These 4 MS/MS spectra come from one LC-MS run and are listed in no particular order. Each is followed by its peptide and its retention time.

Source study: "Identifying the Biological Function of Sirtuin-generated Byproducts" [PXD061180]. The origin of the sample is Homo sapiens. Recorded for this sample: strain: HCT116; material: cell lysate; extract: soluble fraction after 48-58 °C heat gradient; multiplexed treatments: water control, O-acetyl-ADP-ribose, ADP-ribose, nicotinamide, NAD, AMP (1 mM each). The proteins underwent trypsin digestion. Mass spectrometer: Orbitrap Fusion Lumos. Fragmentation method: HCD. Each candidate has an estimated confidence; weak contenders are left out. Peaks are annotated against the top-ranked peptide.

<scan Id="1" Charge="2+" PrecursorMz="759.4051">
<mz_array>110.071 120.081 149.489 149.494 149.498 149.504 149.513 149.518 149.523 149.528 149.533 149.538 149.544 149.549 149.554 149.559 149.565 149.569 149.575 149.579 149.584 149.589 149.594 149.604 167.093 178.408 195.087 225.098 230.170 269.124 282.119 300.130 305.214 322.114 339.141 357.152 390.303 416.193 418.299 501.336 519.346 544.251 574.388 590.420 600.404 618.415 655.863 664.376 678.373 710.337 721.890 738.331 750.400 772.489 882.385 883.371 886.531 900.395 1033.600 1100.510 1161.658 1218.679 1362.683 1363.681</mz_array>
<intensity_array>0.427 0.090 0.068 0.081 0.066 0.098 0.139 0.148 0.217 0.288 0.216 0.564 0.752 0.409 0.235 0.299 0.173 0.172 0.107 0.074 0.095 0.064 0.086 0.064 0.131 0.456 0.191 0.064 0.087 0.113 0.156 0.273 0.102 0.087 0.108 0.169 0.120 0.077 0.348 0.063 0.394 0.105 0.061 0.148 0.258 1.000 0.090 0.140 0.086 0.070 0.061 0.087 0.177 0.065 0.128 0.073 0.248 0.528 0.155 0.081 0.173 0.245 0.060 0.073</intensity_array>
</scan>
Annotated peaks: 300.130 [y3], 357.152 [y4], 900.395 [y9], 1100.510 [y11], 418.299 [b1], 519.346 [b2], 618.415 [b3], 772.489 [b5], 886.531 [b6], 1033.600 [b7], 1161.658 [b8], 1218.679 [b9], 678.373 [b10++], 721.890 [b11++], 282.119 [y3-H2O], 339.141 [y4-H2O], 882.385 [y9-H2O], 883.371 [y9-NH3], 501.336 [b2-H2O], 600.404 [b3-H2O], 390.303 [a1], 590.420 [a3], 750.400 [p-H2O++], 167.093 [int(GH-CO)], 195.087 [int(GH)], 225.098 [int(HS)], 269.124 [int(PGN)], 416.193 [int(PGNF)], 544.251 [int(PGNFQ)], 110.071 [H immonium], 120.081 [F immonium], 305.214 [cleaved tag]
Candidate: [TMTpro]-ITVPGNFQGHSG (99%)
Elution time: 30.2 minutes

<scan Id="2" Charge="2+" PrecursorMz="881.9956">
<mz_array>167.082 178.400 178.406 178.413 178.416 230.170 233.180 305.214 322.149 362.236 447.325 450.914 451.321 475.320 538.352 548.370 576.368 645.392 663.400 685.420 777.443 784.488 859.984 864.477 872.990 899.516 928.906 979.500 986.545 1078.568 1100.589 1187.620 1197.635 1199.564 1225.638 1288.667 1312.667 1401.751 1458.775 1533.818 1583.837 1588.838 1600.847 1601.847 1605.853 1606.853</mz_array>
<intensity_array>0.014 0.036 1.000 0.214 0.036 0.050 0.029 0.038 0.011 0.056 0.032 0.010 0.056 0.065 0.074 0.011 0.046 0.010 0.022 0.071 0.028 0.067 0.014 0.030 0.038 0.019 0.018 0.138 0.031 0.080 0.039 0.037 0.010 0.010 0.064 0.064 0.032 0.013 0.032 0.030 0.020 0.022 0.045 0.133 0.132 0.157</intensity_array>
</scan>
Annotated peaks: 451.321 [y1], 538.352 [y2], 685.420 [y3], 784.488 [y4], 899.516 [y5], 986.545 [y6], 1100.589 [y7], 1187.620 [y8], 1288.667 [y9], 1401.751 [y10], 362.236 [b1], 475.320 [b2], 576.368 [b3], 663.400 [b4], 777.443 [b5], 864.477 [b6], 979.500 [b7], 1078.568 [b8], 1225.638 [b9], 1312.667 [b10], 645.392 [b4-H2O], 447.325 [a2], 548.370 [a3], 872.990 [p-H2O++], 305.214 [cleaved tag]
Candidate: [TMTpro]-GITSNSDVFSK[TMTpro] (99%)
Elution time: 33.2 minutes

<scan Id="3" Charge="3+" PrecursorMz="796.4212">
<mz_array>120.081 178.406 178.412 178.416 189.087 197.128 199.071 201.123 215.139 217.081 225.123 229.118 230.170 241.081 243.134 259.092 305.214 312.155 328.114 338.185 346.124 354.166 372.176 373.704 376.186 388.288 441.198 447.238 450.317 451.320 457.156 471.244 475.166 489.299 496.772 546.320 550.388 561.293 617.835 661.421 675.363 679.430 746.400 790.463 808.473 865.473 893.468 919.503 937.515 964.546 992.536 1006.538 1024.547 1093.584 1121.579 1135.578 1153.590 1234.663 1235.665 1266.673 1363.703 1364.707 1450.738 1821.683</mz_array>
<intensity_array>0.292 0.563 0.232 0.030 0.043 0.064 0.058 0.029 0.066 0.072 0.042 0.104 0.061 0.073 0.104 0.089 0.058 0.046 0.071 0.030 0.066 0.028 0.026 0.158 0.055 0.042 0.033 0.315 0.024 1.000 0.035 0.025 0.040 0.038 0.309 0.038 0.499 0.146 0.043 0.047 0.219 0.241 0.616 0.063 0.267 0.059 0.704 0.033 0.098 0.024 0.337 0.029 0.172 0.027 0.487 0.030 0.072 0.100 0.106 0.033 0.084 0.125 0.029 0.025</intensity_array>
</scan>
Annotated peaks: 451.320 [y1], 550.388 [y2], 679.430 [y3], 808.473 [y4], 937.515 [y5], 1024.547 [y6], 1153.590 [y7], 1266.673 [y8], 489.299 [b2], 546.320 [b3], 675.363 [b4], 746.400 [b5], 893.468 [b6], 992.536 [b7], 1121.579 [b8], 1234.663 [b9], 1363.703 [b10], 1450.738 [b11], 661.421 [y3-H2O], 790.463 [y4-H2O], 919.503 [y5-H2O], 1006.538 [y6-H2O], 1135.578 [y7-H2O], 865.473 [a6], 964.546 [a7], 1093.584 [a8], 189.087 [int(ES-CO)], 199.071 [int(ES-H2O)], 201.123 [int(VE-CO)], 215.139 [int(EL-CO)], 217.081 [int(ES)], 225.123 [int(EL-H2O)], 229.118 [int(VE)], 241.081 [int(EE-H2O)], 243.134 [int(EL)], 259.092 [int(EE)], 328.114 [int(ESE-H2O)], 346.124 [int(ESE)], 354.166 [int(ELE-H2O)], 372.176 [int(ELE)], 376.186 [int(FVE)], 471.244 [int(VELE)], 475.166 [int(ESEE)], 120.081 [F immonium], 305.214 [cleaved tag], 1235.665 [b9 isotope], 1364.707 [b10 isotope]
Candidate: [TMTpro]-PSGEAFVELESEEEVK[TMTpro] (99%)
Elution time: 61.1 minutes

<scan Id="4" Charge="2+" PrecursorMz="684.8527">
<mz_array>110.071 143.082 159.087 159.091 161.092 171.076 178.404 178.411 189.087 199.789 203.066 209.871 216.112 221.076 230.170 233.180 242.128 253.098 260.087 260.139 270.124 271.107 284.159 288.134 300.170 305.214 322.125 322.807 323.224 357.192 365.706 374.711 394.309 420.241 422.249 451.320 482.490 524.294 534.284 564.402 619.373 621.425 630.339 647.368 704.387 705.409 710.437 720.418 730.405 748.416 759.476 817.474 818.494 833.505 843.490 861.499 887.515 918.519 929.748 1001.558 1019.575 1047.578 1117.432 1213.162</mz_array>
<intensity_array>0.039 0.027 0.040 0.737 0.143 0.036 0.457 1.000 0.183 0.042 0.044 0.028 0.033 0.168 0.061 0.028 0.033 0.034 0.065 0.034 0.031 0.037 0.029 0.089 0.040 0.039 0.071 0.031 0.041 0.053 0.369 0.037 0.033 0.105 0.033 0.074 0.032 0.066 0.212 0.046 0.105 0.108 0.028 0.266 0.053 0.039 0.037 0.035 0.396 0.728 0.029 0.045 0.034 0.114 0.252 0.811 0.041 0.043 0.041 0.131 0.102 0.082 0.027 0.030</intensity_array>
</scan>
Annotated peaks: 221.076 [y2], 322.125 [y3], 420.241 [b1], 534.284 [b2], 647.368 [b3], 748.416 [b4], 861.499 [b5], 1047.578 [b6], 203.066 [y2-H2O], 630.339 [b3-NH3], 730.405 [b4-H2O], 843.490 [b5-H2O], 619.373 [a3], 720.418 [a4], 833.505 [a5], 161.092 [int(TS-CO)], 171.076 [int(TS-H2O)], 189.087 [int(TS)], 260.139 [int(WT-CO)], 270.124 [int(WT-H2O)], 288.134 [int(WT)], 300.170 [int(LW)], 159.091 [W immonium], 305.214 [cleaved tag]
Candidate: [TMTpro]-DNLTLWTSD (99%)
Elution time: 60.5 minutes